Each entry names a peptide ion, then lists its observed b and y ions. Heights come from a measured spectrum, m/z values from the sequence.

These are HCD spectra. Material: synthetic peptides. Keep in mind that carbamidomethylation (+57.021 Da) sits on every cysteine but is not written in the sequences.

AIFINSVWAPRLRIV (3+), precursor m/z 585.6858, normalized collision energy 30
(118.086,0.009) y1
(185.128,0.170) b2
(332.197,0.109) b3
(377.258,0.006) y6++
(412.777,0.020) y7++
(500.355,0.004) y4
(505.817,0.055) y8++
(555.351,0.045) y9++
(598.867,0.146) y10++
(655.888,0.795) y11++
(712.430,0.450) y12++
(753.509,0.004) y6
(785.964,1.000) y13++
(824.547,0.006) y7
(842.506,0.006) y14++
(1010.626,0.004) y8

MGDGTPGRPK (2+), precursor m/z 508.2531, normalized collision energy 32
(147.113,0.167) y1
(189.069,0.087) b2
(244.166,0.068) y2
(277.674,0.103) y5++
(304.096,0.106) b3
(356.709,0.075) y7++
(442.733,0.125) y9++
(462.165,0.065) b5
(554.341,1.000) y5
(712.410,0.176) y7
(827.437,0.118) y8
(884.458,0.242) y9

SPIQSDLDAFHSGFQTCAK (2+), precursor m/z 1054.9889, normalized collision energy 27
(185.092,0.297) b2
(218.150,0.277) y2
(426.235,0.315) b4
(479.228,0.471) y4
(741.346,0.362) y13++
(811.377,0.384) y7
(856.405,0.414) b8
(898.409,1.000) y8
(906.404,0.548) y16++
(1035.468,0.511) y9
(1182.536,0.487) y10
(1253.573,0.361) y11
(1368.600,0.402) y12
(1683.743,0.551) y15

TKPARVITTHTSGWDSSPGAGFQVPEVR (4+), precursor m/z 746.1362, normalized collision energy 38
(175.119,0.322) y1
(230.150,0.125) b2
(250.645,0.164) y4++
(274.187,0.448) y2
(500.283,1.000) y4
(553.327,0.054) b10++
(578.809,0.145) y11++
(599.351,0.445) y5
(603.851,0.055) b11++
(622.325,0.045) y12++
(675.878,0.093) b13++
(727.410,0.420) y6
(752.378,0.051) b22+++
(768.918,0.054) b14++
(826.431,0.163) b15++
(869.947,0.097) b16++
(874.478,0.123) y7
(913.463,0.100) b17++
(931.500,0.300) y8
(990.500,0.078) b19++
(1002.537,0.088) y9
(1026.019,0.086) b20++
(1059.558,0.148) y10
(1105.648,0.081) b10
(1156.611,0.096) y11

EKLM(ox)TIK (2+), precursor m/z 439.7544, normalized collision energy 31
(147.113,0.994) y1
(258.145,0.083) b2
(260.197,0.234) y2
(311.186,0.021) y5++
(361.245,0.385) y3
(371.229,0.080) b3
(375.233,0.258) y6++
(508.280,0.396) y4
(518.264,0.051) b4
(619.312,0.048) b5
(621.364,1.000) y5
(732.396,0.036) b6
(749.459,0.046) y6

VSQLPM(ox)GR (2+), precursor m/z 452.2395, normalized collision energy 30
(175.119,0.046) y1
(187.108,0.104) b2
(232.140,0.029) y2
(238.618,0.121) y4++
(295.160,0.011) y5++
(315.166,0.137) b3
(379.176,0.020) y3
(402.705,0.021) y7++
(428.250,0.043) b4
(476.229,1.000) y4
(589.313,0.330) y5
(717.371,0.184) y6
(804.403,0.172) y7

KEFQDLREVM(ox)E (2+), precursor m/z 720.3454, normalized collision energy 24
(148.060,0.056) y1
(258.145,0.151) b2
(295.096,0.487) y2
(394.164,0.082) y3
(405.213,0.162) b3
(523.767,0.038) b8++
(533.272,0.089) b4
(573.301,0.354) b9++
(591.777,0.053) y9++
(646.819,1.000) b10++
(648.299,0.492) b5
(761.383,0.090) b6
(792.392,0.576) y6
(907.419,0.260) y7
(917.484,0.067) b7
(1035.478,0.216) y8
(1046.526,0.082) b8
(1145.595,0.195) b9
(1182.546,0.487) y9
(1311.589,0.312) y10

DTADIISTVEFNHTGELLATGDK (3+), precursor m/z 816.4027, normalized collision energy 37
(147.113,0.286) y1
(217.082,0.755) b2
(262.140,0.205) y2
(288.119,0.385) b3
(319.161,0.406) y3
(403.146,1.000) b4
(420.209,0.546) y4
(491.246,0.458) y5
(516.230,0.188) b5
(571.296,0.094) y11++
(604.330,0.199) y6
(701.852,0.051) y13++
(717.414,0.105) y7
(766.373,0.149) y14++
(815.907,0.099) y15++
(846.457,0.035) y8
(903.478,0.276) y9
(909.947,0.189) y17++
(966.489,0.096) y18++
(1004.526,0.346) y10
(1141.585,0.261) y11
(1255.628,0.170) y12
(1402.696,0.136) y13
(1531.739,0.129) y14

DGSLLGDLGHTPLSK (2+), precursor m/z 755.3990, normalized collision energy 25
(147.113,0.141) y1
(234.145,0.225) y2
(260.088,0.265) b3
(347.229,0.037) y3
(373.172,0.363) b4
(444.282,0.467) y4
(486.256,0.254) b5
(512.775,0.085) y10++
(543.277,0.042) b6
(545.329,0.146) y5
(569.317,0.213) y11++
(625.859,0.189) y12++
(658.304,0.131) b7
(669.375,0.102) y13++
(682.388,0.102) y6
(697.886,0.255) y14++
(739.410,0.291) y7
(852.494,0.196) y8
(965.469,0.156) b10
(967.521,0.254) y9
(1024.542,1.000) y10
(1066.516,0.283) b11
(1137.626,0.290) y11
(1276.653,0.104) b13

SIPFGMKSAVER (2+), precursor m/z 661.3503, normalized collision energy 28
(175.119,0.012) y1
(201.123,0.022) b2
(298.176,0.005) b3
(304.162,0.003) y2
(403.230,0.003) y3
(439.232,0.013) y8++
(474.267,0.006) y4
(502.266,0.002) b5
(512.766,0.023) y9++
(561.292,1.000) y10++
(561.299,1.000) y5
(617.834,0.005) y11++
(689.394,0.018) y6
(761.401,0.001) b7
(820.435,0.010) y7
(848.433,0.002) b8
(877.456,0.040) y8
(1024.524,0.020) y9
(1121.577,0.085) y10
(1147.582,0.002) b11

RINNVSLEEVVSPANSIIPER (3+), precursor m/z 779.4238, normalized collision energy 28
(175.119,0.162) y1
(401.214,0.755) y3
(463.756,0.163) b8++
(498.278,0.078) b4
(498.777,0.313) y9++
(514.298,0.257) y4
(528.278,0.539) b9++
(542.293,0.274) y10++
(577.812,0.328) b10++
(591.828,0.064) y11++
(597.347,0.182) b5
(627.382,0.087) y5
(670.862,0.124) b12++
(684.379,0.094) b6
(714.414,0.096) y6
(770.404,0.194) y14++
(797.463,0.202) b7
(828.457,0.159) y7
(899.495,0.105) y8
(926.505,0.233) b8
(996.547,1.000) y9
(1055.548,0.547) b9
(1083.579,0.813) y10
(1154.616,0.403) b10
(1182.648,0.238) y11
(1340.717,0.208) b12

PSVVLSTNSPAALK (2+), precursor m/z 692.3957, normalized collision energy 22
(147.113,0.197) y1
(185.092,0.200) b2
(260.197,0.205) y2
(284.160,0.455) b3
(383.229,0.807) b4
(496.313,0.638) b5
(583.345,0.173) b6
(700.399,0.176) y7
(801.446,0.451) y8
(888.479,1.000) y9
(1001.563,0.974) y10
(1100.631,0.336) y11